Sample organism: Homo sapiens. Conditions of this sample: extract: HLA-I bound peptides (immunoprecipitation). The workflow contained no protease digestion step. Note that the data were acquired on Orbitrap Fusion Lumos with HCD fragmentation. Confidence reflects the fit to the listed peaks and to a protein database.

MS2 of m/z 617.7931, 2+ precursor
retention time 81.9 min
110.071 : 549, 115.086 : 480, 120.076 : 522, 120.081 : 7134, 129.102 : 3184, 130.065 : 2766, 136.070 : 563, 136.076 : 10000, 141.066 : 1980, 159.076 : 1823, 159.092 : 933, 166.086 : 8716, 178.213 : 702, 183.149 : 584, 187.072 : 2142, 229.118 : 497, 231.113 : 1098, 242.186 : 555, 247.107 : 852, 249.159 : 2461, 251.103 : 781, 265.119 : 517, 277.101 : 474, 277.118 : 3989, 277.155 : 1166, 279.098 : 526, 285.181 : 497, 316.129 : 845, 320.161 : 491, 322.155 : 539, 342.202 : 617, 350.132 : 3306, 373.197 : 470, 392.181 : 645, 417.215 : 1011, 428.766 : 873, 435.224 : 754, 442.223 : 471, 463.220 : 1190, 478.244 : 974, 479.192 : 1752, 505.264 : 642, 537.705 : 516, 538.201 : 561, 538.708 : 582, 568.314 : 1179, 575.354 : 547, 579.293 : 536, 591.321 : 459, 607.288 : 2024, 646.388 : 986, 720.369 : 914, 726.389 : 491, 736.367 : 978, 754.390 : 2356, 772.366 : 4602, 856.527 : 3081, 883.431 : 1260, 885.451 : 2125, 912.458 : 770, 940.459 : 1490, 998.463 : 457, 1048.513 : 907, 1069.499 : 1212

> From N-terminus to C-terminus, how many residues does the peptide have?
It contains 9 residues.

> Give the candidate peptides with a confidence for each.
ADYIKYWEF
Match probability: 0.99

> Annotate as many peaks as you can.
136.076 imm. Y, 166.086 y1, 120.081 imm. F, 772.366 y5, 277.118 y2-H2O, 350.132 b3, 249.159 internal YI-CO, 187.072 b2, 885.451 y6, 607.288 internal KYWE, 159.076 a2, 479.192 internal YWE, 940.459 b7, 1069.499 b8, 463.220 b4, 568.314 internal YIKY, 277.155 internal YI, 736.367 b6-H2O, 478.244 internal KYW, 159.092 imm. W, 1048.513 y7, 316.129 internal WE, 251.103 internal DY-CO, 912.458 a7, 435.224 a4, 392.181 internal DYI, 242.186 internal IK, 279.098 internal DY